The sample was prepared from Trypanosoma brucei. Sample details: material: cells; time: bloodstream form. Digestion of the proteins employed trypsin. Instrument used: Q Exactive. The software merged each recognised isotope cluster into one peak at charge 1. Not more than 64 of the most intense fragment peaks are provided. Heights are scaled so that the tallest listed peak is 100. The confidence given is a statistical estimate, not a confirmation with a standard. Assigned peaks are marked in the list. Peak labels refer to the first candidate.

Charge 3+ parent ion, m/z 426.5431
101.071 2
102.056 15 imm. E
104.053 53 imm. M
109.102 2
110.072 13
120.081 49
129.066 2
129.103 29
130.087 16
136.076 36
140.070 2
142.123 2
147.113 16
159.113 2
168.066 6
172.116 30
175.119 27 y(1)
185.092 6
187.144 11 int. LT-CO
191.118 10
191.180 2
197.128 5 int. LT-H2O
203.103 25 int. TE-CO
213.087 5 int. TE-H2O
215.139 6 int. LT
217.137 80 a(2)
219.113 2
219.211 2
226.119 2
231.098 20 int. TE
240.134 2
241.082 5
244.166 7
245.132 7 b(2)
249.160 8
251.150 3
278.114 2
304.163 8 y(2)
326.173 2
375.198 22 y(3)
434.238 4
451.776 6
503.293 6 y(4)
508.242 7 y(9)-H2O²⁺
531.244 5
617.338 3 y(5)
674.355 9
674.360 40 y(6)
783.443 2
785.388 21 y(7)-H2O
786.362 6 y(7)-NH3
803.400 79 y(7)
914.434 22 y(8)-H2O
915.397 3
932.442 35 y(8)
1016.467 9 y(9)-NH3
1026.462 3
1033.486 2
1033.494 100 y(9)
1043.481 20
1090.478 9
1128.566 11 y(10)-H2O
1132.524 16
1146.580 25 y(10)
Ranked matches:
#1 MLTEEGNKAER	0.99
Elemental formula: C51H88N16O20S
Mass error: -0.5 ppm
Matched intensity: 66%
Bond coverage: 10 of 10
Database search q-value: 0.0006
Measured neutral mass: 1276.607 Da
Residues the ladder does not order: none